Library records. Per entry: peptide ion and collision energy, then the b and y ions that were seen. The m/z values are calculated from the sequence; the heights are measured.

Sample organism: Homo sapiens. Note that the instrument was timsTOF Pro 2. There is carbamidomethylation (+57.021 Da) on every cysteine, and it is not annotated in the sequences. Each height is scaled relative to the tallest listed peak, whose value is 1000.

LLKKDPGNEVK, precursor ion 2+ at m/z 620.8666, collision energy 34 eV
-----
    355.270 : 370 (b3)
    375.224 : 630 (y3)
    598.392 : 329 (b5)
    643.341 : 1000 (y6)
    758.368 : 589 (y7)
    866.509 : 781 (b8)
    886.463 : 575 (y8)
-----

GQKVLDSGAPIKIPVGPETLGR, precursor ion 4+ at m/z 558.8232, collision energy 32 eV
-----
    321.184 : 623 (b6²⁺)
    336.687 : 521 (y6²⁺)
    345.224 : 469 (y3)
    413.251 : 510 (b4)
    446.272 : 459 (y4)
    463.259 : 245 (y9²⁺)
    526.335 : 326 (b5)
    575.315 : 224 (y5)
    583.848 : 602 (y11²⁺)
    641.362 : 102 (b6)
    672.367 : 418 (y6)
    688.917 : 122 (y13²⁺)
    729.389 : 133 (y7)
    785.415 : 275 (b8)
    925.510 : 1000 (y9)
    1038.594 : 102 (y10)
    1166.689 : 490 (y11)
    1307.768 : 245 (b13)
-----

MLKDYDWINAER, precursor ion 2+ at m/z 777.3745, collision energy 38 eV
-----
    373.227 : 406 (b3)
    488.254 : 208 (b4)
    489.242 : 525 (y4)
    602.326 : 238 (y5)
    651.317 : 238 (b5)
    766.344 : 495 (b6)
    788.405 : 465 (y6)
    903.432 : 129 (y7)
    1066.495 : 99 (y8)
    1181.522 : 1000 (y9)
    1309.617 : 366 (y10)
    1422.701 : 436 (y11)
-----

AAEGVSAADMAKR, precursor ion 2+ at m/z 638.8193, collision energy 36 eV
-----
    272.124 : 877 (b3)
    329.146 : 274 (b4)
    505.292 : 370 (y4)
    620.318 : 452 (y5)
    691.356 : 137 (y6)
    762.393 : 356 (y7)
    849.425 : 1000 (y8)
    948.493 : 411 (y9)
    1005.515 : 370 (y10)
    1134.557 : 137 (y11)
-----

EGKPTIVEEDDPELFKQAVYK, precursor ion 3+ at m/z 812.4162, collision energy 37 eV
-----
    310.176 : 452 (y2)
    315.166 : 250 (b3)
    409.245 : 375 (y3)
    412.219 : 365 (b4)
    480.282 : 135 (y4)
    498.797 : 106 (y8²⁺)
    563.319 : 548 (y9²⁺)
    608.340 : 942 (y5)
    611.845 : 1000 (y10²⁺)
    626.351 : 500 (b6)
    669.359 : 461 (y11²⁺)
    725.419 : 202 (b7)
    726.872 : 471 (y12²⁺)
    736.435 : 423 (y6)
    776.872 : 327 (b14²⁺)
    791.393 : 615 (y13²⁺)
    883.504 : 212 (y7)
    905.449 : 461 (y15²⁺)
    961.991 : 231 (y16²⁺)
    996.588 : 442 (y8)
    1012.515 : 423 (y17²⁺)
    1061.041 : 385 (y18²⁺)
    1063.536 : 394 (b19²⁺)
    1098.531 : 529 (b10)
    1213.558 : 212 (b11)
    1310.611 : 231 (b12)
    1452.737 : 106 (y12)
    1581.780 : 115 (y13)
-----